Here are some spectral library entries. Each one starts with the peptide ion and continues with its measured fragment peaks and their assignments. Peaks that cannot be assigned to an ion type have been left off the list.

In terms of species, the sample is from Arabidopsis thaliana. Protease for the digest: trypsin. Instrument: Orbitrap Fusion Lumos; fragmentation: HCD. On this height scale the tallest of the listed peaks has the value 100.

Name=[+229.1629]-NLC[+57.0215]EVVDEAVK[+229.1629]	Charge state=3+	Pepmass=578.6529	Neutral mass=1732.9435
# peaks
m/z = 1059.536, int = 15, annotation = b7
m/z = 944.509, int = 12, annotation = b6
m/z = 889.519, int = 8, annotation = y6
m/z = 845.439, int = 50, annotation = b5
m/z = 790.451, int = 36, annotation = y5
m/z = 746.373, int = 88, annotation = b4
m/z = 675.424, int = 14, annotation = y4
m/z = 617.329, int = 12, annotation = b3
m/z = 546.382, int = 32, annotation = y3
m/z = 475.345, int = 56, annotation = y2
m/z = 457.297, int = 13, annotation = b2
m/z = 376.276, int = 100, annotation = y1
m/z = 245.077, int = 16, annotation = int(DE)
m/z = 230.170, int = 23, annotation = cleaved tag
m/z = 215.103, int = 9, annotation = int(VD)
Est. probability: 90%

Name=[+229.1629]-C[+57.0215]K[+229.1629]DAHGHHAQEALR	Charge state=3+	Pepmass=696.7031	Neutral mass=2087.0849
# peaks
m/z = 1226.613, int = 45, annotation = y11
m/z = 1155.578, int = 19, annotation = y10
m/z = 1127.601, int = 17, annotation = b6
m/z = 1070.581, int = 19, annotation = b5
m/z = 1018.518, int = 51, annotation = y9
m/z = 961.496, int = 29, annotation = y8
m/z = 933.522, int = 15, annotation = b4
m/z = 865.433, int = 17, annotation = b11++
m/z = 862.487, int = 72, annotation = b3
m/z = 824.438, int = 94, annotation = y7
m/z = 701.365, int = 20, annotation = b8++
m/z = 690.700, int = 24, annotation = precursor-H2O+++
m/z = 687.377, int = 100, annotation = y6
m/z = 632.836, int = 39, annotation = b7++
m/z = 616.342, int = 26, annotation = y5
m/z = 564.307, int = 38, annotation = b6++
m/z = 535.796, int = 31, annotation = b5++
m/z = 431.747, int = 91, annotation = b3++
m/z = 412.723, int = 26, annotation = y7++
m/z = 359.241, int = 35, annotation = y3
m/z = 230.170, int = 36, annotation = cleaved tag
m/z = 175.119, int = 67, annotation = y1
m/z = 110.071, int = 36, annotation = imm(H)
Est. probability: 99%

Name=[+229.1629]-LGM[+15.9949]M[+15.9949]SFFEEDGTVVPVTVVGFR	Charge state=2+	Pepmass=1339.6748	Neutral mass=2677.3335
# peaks
m/z = 1750.902, int = 10, annotation = y16
m/z = 1603.820, int = 13, annotation = y15
m/z = 1474.785, int = 12, annotation = y14
m/z = 1346.748, int = 15, annotation = y13 isotope
m/z = 1345.745, int = 14, annotation = y13
m/z = 1308.176, int = 64, annotation = precursor-CH4SO++ isotope
m/z = 1307.675, int = 30, annotation = precursor-CH4SO++
m/z = 1230.719, int = 100, annotation = y12
m/z = 1072.650, int = 19, annotation = y10
m/z = 973.582, int = 14, annotation = y9
m/z = 874.515, int = 98, annotation = y8
m/z = 864.447, int = 12, annotation = b6-CH4SO
m/z = 483.314, int = 16, annotation = b3-CH4SO
m/z = 400.275, int = 18, annotation = b2
m/z = 379.209, int = 14, annotation = y3
m/z = 343.255, int = 46, annotation = b1
m/z = 315.259, int = 29, annotation = a1
m/z = 230.170, int = 57, annotation = cleaved tag
m/z = 175.119, int = 21, annotation = y1
Est. probability: 99%

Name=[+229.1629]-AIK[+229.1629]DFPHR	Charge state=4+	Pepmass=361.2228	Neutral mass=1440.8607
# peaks
m/z = 473.294, int = 6, annotation = int(K[+229.1629]D)
m/z = 443.793, int = 71, annotation = b4++
m/z = 414.292, int = 7, annotation = b2
m/z = 409.231, int = 36, annotation = y3
m/z = 392.205, int = 5, annotation = y3-NH3
m/z = 386.279, int = 23, annotation = b3++
m/z = 312.178, int = 26, annotation = y2
m/z = 301.208, int = 23, annotation = b1
m/z = 295.152, int = 7, annotation = y2-NH3
m/z = 273.213, int = 7, annotation = a1
m/z = 235.119, int = 10, annotation = int(PH)
m/z = 230.171, int = 100, annotation = cleaved tag
m/z = 205.119, int = 10, annotation = y3++
m/z = 175.119, int = 36, annotation = y1
m/z = 120.081, int = 51, annotation = imm(F)
m/z = 110.071, int = 15, annotation = imm(H)
Est. probability: 99%

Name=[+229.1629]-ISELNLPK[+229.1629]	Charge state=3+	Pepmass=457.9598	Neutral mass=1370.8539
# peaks
m/z = 786.456, int = 53, annotation = b5
m/z = 758.461, int = 11, annotation = a5
m/z = 672.414, int = 30, annotation = b4
m/z = 644.420, int = 4, annotation = a4
m/z = 559.329, int = 45, annotation = b3
m/z = 531.334, int = 6, annotation = a3
m/z = 473.329, int = 95, annotation = y2
m/z = 455.319, int = 4, annotation = y2-H2O
m/z = 430.287, int = 100, annotation = b2
m/z = 376.276, int = 36, annotation = y1
m/z = 343.255, int = 12, annotation = b1
m/z = 315.260, int = 5, annotation = a1
m/z = 237.168, int = 22, annotation = y2++
m/z = 230.170, int = 40, annotation = cleaved tag
Est. probability: 99%

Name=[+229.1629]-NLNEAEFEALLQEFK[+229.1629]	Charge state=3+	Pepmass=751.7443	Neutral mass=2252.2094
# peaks
m/z = 1247.604, int = 31, annotation = b9
m/z = 1176.570, int = 20, annotation = b8
m/z = 1047.528, int = 18, annotation = b7
m/z = 900.462, int = 100, annotation = b6
m/z = 893.528, int = 29, annotation = y5
m/z = 780.446, int = 38, annotation = y4
m/z = 771.425, int = 22, annotation = b5
m/z = 763.423, int = 18, annotation = y4-NH3
m/z = 700.385, int = 19, annotation = b4
m/z = 652.387, int = 32, annotation = y3
m/z = 523.345, int = 43, annotation = y2
m/z = 376.276, int = 35, annotation = y1
m/z = 230.170, int = 12, annotation = cleaved tag
m/z = 120.081, int = 36, annotation = imm(F)
Est. probability: 98%